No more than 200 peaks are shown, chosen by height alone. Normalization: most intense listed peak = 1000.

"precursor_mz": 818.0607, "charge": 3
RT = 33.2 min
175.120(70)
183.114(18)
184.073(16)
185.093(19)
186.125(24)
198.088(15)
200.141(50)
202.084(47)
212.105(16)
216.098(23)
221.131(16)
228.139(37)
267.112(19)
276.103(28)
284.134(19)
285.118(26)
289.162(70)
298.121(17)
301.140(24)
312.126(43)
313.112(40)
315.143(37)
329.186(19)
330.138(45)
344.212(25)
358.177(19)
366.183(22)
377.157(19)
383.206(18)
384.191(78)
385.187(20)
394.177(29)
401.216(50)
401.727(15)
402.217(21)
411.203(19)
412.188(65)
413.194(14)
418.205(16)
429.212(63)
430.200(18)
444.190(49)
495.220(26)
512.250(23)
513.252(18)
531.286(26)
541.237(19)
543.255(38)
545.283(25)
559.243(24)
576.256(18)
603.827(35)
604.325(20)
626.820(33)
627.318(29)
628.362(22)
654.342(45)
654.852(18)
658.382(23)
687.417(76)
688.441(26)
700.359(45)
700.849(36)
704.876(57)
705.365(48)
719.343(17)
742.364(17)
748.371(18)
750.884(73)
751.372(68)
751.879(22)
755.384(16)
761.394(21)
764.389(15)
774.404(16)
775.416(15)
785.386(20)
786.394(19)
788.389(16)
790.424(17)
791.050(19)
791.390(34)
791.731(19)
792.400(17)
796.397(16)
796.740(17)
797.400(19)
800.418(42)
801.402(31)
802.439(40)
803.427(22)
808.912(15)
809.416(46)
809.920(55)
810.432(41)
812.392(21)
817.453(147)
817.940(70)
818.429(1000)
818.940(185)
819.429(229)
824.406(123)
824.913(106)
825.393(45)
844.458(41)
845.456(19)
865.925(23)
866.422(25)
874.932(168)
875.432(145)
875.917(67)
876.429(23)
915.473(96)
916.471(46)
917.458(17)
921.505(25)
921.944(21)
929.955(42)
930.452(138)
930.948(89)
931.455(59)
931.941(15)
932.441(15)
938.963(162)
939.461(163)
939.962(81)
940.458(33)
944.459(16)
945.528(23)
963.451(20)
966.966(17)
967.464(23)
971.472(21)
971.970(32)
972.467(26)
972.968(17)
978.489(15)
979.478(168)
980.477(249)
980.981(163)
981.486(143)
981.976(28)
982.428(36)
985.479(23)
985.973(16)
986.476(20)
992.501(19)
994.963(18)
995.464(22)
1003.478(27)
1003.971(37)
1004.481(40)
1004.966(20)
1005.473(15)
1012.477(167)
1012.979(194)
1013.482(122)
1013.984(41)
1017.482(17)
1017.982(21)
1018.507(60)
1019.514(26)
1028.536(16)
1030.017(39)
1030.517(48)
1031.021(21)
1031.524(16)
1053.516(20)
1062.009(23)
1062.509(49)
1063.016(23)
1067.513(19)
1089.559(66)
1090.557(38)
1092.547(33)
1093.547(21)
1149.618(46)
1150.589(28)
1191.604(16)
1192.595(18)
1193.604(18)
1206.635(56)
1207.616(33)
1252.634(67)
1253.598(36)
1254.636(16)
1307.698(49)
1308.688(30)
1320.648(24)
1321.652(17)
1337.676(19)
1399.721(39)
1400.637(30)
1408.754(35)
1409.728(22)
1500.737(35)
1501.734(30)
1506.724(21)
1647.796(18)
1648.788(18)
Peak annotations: 175.120 = y1, 184.073 = int SN-H2O, 198.088 = b3-H2O, 202.084 = int SN, 216.098 = b3, 276.103 = int M[+15.9949]Q, 289.162 = y2, 312.126 = b4-H2O, 313.112 = b4-NH3, 330.138 = b4, 344.212 = y5++, 401.216 = a5, 401.727 = y6++, 402.217 = a5 13C, 411.203 = b5-H2O, 412.188 = b5-NH3, 413.194 = b5-NH3 13C, 418.205 = y3, 429.212 = b5, 512.250 = b6-CH4SO, 531.286 = y4, 545.283 = y9++, 626.820 = y10++, 627.318 = y10++ 13C, 687.417 = y5, 700.359 = y11++, 742.364 = y12-NH3++, 750.884 = y12++, 802.439 = y6, 812.392 = precursor-NH3+++, 824.406 = y13++, 824.913 = y13++ 13C, 865.925 = y14-H2O++, 866.422 = y14-H2O++ 13C, 874.932 = y14++, 875.432 = y14++ 13C, 929.955 = y15-H2O++, 930.452 = y15-NH3++, 930.948 = y15-NH3++ 13C, 931.455 = y15-NH3++ 13C2, 938.963 = y15++, 939.461 = y15++ 13C, 939.962 = y15++ 13C2, 940.458 = y15++ 13C3, 980.477 = y16-CH4SO++, 980.981 = y16-CH4SO++ 13C, 981.486 = y16-CH4SO++ 13C2, 1003.478 = y16-H2O++, 1003.971 = y16-NH3++, 1004.481 = y16-NH3++ 13C, 1012.477 = y16++, 1012.979 = y16++ 13C, 1013.482 = y16++ 13C2, 1013.984 = y16++ 13C3, 1018.507 = y8, 1019.514 = y8 13C, 1030.017 = y17-CH4SO++, 1030.517 = y17-CH4SO++ 13C, 1031.021 = y17-CH4SO++ 13C2, 1031.524 = y17-CH4SO++ 13C3, 1062.009 = y17++, 1062.509 = y17++ 13C, 1063.016 = y17++ 13C2, 1089.559 = y9, 1090.557 = y9 13C, 1252.634 = y10, 1500.737 = y12, 1501.734 = y12 13C, 1647.796 = y13, 1648.788 = y13 13C
Suggested sequence: AGSNVM[+15.9949]QTFTFYASEDK[+28.0313]LENR
Conf.: probable, 90%
Modified residues: oxidation on M6 and dimethylation on K17; Monoisotopic mass: 2451.1376 Da; Mass error: +9.2 ppm; Explained intensity: 45%; Bonds covered: 17 of 20; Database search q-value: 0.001; Protein's organism: Homo sapiens; Measured neutral mass: 2451.160 Da; Order taken from the database: A1-S3, S14-E15

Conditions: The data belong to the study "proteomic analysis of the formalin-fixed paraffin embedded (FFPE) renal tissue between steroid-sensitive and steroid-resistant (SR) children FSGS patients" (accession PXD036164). The sample originates from Homo sapiens. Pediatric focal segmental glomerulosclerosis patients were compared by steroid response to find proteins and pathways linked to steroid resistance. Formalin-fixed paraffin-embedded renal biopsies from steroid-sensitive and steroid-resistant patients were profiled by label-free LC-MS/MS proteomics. Recorded for this sample: material: kidney biopsy, formalin-fixed paraffin-embedded; clinical group: focal segmental glomerulosclerosis (children). Peptides were produced with trypsin as the protease. MS instrument: Q Exactive HF | fragmentation: HCD.